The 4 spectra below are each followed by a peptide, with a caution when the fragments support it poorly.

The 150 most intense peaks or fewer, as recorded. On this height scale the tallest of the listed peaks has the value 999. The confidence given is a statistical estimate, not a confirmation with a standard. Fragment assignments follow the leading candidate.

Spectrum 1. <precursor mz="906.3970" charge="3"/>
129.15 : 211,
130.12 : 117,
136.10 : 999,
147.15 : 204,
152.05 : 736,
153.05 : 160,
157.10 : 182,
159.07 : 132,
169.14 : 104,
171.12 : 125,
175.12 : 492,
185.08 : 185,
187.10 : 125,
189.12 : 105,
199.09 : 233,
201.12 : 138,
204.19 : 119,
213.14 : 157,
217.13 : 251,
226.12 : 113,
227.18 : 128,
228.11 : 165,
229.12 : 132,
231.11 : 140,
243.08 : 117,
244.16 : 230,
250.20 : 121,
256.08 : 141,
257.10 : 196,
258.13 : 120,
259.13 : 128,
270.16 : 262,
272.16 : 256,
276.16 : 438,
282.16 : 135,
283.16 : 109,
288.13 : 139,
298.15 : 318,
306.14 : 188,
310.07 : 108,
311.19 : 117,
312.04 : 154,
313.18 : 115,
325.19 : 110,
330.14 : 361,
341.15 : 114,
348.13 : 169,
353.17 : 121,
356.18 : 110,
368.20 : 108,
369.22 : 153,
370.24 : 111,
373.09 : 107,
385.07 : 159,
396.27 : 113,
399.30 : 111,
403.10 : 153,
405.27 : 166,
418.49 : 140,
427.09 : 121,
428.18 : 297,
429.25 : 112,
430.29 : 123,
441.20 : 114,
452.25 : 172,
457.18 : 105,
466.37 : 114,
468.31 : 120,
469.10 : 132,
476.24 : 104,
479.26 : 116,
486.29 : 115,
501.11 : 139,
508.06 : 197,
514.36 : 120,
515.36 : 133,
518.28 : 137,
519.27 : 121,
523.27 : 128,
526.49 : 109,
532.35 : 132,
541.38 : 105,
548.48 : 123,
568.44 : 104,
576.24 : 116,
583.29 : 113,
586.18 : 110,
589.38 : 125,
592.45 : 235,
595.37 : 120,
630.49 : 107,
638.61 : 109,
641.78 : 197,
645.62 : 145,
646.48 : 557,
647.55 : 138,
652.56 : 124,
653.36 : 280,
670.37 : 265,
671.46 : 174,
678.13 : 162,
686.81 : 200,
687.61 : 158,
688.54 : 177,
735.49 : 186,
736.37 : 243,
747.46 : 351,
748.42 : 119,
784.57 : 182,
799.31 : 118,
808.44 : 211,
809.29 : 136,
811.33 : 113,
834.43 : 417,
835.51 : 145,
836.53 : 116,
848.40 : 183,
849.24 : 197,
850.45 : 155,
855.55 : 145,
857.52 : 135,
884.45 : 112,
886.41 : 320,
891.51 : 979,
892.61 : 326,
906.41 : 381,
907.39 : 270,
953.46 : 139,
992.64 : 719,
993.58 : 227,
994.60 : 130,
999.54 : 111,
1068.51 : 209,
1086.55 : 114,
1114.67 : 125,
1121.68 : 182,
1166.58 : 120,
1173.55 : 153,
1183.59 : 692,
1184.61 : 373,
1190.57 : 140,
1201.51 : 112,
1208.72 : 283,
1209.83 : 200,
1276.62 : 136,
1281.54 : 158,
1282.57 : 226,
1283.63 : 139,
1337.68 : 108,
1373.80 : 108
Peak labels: 175.12 y1, 276.16 y2, 298.15 b3-H2O, 403.10 b4, 405.27 y3, 518.28 y4, 526.49 b9++, 532.35 b5, 589.38 y5, 646.48 y6, 647.55 y6 M+1, 670.37 b6-H2O, 747.46 y7, 748.42 y7 M+1, 834.43 y8, 835.51 y8 M+1, 891.51 y9, 892.61 y9 M+1, 953.46 b9-H3PO4, 992.64 y10, 993.58 y10 M+1, 1068.51 b10-H3PO4, 1121.68 y11, 1166.58 b10, 1183.59 b11-H3PO4, 1184.61 b11-H3PO4 M+1, 1208.72 y12, 1209.83 y12 M+1, 1281.54 b11, 1337.68 y13
Sequences that fit:
1. SDISERPS(+79.97)VDDVESETGSTGALETR | 0.60
2. S(+79.97)DISERPSVDDVESETGSTGALETR | 0.30
3. SDIS(+79.97)ERPSVDDVESETGSTGALETR | 0.05
Protein: Phospholipid transfer protein C2CD2L (C2cd2l, Q80X80)
Protein positions: 606-630
Organism: Mus musculus
Precursor neutral mass: 2716.169 Da

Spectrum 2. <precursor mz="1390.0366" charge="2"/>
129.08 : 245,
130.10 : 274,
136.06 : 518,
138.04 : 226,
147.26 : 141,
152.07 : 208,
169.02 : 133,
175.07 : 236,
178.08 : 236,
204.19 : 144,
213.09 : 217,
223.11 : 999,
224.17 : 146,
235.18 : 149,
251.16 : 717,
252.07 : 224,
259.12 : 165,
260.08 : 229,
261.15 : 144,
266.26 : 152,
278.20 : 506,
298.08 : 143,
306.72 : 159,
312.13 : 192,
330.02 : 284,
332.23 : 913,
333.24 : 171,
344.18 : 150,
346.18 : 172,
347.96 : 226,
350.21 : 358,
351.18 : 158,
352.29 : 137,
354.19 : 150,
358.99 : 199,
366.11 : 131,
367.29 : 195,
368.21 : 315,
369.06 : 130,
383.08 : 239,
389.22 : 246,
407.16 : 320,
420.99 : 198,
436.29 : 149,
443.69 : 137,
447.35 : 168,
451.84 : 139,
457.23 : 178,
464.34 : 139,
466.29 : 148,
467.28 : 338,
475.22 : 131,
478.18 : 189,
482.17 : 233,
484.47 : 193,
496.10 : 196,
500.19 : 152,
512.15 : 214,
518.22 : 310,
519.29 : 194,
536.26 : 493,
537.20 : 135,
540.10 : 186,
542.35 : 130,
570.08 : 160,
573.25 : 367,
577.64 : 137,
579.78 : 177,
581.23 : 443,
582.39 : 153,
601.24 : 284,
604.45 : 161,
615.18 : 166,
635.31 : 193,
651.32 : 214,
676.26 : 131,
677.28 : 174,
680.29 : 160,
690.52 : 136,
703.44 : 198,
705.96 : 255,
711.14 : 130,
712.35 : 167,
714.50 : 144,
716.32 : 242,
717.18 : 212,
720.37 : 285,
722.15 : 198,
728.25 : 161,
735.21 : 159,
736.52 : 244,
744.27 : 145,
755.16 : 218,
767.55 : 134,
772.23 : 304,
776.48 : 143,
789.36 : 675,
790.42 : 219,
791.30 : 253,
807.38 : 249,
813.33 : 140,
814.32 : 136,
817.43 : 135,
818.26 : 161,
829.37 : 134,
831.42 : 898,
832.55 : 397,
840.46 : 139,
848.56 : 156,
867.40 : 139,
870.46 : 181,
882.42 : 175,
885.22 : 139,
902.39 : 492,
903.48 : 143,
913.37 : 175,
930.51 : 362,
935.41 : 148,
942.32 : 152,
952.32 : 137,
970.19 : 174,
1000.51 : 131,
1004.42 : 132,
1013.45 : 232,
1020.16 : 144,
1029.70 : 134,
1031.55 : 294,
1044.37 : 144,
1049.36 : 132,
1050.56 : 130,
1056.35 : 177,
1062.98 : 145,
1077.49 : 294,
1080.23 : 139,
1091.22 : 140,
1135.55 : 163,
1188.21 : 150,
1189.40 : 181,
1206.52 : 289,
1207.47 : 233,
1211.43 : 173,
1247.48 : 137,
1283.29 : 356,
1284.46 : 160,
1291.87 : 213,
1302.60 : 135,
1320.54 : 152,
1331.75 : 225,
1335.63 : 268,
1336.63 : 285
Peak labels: nothing assigned
Sequences that fit: none found
Precursor neutral mass: 2778.059 Da

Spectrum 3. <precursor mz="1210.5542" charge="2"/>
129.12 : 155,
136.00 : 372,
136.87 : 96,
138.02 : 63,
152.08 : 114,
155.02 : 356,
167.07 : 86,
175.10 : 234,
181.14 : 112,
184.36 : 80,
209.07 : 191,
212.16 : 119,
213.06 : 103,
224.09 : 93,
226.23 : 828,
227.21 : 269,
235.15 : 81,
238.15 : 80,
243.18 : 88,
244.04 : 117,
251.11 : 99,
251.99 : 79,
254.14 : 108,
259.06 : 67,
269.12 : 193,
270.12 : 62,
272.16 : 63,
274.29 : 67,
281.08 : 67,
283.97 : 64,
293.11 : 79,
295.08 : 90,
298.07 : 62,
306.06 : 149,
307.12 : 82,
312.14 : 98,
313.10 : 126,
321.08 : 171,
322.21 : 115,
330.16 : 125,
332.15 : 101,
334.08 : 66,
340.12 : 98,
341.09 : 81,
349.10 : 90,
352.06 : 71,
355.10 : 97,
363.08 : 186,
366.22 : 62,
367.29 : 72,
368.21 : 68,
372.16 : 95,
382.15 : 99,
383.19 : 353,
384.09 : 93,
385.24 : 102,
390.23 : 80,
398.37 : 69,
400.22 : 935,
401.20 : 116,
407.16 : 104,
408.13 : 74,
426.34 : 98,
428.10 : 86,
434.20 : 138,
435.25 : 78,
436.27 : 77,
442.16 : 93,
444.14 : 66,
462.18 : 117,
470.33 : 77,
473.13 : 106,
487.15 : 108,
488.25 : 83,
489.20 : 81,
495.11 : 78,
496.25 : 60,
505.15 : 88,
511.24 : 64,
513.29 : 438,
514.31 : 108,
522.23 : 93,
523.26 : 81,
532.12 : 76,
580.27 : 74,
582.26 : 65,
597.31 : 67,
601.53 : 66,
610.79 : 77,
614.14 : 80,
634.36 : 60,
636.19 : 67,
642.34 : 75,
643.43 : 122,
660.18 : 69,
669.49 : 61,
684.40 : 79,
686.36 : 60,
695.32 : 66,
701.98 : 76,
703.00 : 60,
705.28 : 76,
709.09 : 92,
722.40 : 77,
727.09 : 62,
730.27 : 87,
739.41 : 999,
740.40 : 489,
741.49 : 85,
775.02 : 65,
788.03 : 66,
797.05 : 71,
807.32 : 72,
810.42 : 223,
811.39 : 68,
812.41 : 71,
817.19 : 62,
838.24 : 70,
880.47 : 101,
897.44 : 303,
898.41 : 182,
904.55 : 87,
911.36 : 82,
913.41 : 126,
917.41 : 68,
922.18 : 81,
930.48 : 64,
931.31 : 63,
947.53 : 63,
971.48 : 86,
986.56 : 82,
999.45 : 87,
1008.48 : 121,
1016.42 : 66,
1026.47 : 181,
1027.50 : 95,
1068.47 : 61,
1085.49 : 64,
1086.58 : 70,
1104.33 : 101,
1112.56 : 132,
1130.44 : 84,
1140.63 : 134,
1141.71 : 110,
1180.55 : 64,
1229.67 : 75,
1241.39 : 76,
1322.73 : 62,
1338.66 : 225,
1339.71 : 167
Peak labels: nothing assigned
Sequences that fit: none found
Precursor neutral mass: 2419.094 Da

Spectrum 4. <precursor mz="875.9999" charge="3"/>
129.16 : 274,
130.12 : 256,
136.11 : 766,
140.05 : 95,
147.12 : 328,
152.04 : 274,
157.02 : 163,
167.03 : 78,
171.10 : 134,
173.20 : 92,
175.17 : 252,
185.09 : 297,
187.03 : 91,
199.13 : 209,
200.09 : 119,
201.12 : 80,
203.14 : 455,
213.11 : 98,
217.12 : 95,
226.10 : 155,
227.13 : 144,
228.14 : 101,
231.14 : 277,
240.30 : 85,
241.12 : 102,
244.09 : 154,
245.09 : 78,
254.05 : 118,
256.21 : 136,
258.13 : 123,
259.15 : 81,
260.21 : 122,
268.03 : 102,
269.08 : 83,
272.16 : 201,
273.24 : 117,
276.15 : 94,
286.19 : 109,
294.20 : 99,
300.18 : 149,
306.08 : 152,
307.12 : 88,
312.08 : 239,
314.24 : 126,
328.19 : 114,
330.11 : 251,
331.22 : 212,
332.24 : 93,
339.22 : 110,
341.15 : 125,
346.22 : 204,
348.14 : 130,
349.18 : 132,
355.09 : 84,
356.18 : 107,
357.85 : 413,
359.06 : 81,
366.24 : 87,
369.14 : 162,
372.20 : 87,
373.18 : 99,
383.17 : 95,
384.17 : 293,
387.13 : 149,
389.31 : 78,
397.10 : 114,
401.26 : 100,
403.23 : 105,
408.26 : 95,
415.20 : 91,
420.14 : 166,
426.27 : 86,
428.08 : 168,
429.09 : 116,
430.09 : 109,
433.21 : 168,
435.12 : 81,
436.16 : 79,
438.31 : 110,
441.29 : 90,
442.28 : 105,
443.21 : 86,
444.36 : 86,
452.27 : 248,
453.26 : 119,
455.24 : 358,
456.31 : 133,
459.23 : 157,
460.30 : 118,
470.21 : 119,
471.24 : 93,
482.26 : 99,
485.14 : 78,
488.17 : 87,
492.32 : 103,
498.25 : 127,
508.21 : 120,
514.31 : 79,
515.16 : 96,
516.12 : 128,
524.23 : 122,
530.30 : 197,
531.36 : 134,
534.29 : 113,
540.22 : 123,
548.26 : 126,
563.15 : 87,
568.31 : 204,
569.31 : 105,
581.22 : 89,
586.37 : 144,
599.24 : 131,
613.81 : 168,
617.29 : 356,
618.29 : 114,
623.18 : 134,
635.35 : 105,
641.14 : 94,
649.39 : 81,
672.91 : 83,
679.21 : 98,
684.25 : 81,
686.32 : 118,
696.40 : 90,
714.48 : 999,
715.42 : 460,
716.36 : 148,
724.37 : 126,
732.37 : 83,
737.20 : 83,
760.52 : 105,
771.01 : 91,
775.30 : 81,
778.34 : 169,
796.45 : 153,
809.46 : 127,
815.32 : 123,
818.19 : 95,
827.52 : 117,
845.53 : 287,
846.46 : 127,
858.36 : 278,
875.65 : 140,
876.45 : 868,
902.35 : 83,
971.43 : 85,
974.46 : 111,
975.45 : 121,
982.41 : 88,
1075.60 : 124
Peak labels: 129.16 y1-H2O, 147.12 y1, 203.14 a2, 213.11 b2-H2O, 231.14 b2, 260.21 y2, 328.19 b3-H2O, 346.22 b3, 357.85 y7++, 415.20 b4-H2O, 433.21 b4, 441.29 y4-H2O, 548.26 b5, 617.29 y6 or b6-H2O, 635.35 b6 or b12++, 714.48 y7, 715.42 y7 M+1, 845.53 y8, 846.46 y8 M+1, 974.46 y9, 1075.60 y10
Sequences that fit:
1. TEDSDSSSEESDS(+79.97)DTEMPSAQAIK | 0.50
2. TEDSDSSSEES(+79.97)DSDTEMPSAQAIK | 0.20
3. TEDSDSS(+79.97)SEESDSDTEMPSAQAIK | 0.10
4. TEDSDSSS(+79.97)EESDSDTEMPSAQAIK | 0.10
Protein: Treacle protein (Tcof1, O08784)
Protein positions: 819-842
Organism: Mus musculus
Precursor neutral mass: 2624.978 Da

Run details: The sample originates from Mus musculus. The spectra were recorded on Orbitrap Fusion Lumos. Fragment m/z values are accurate only to about 0.5.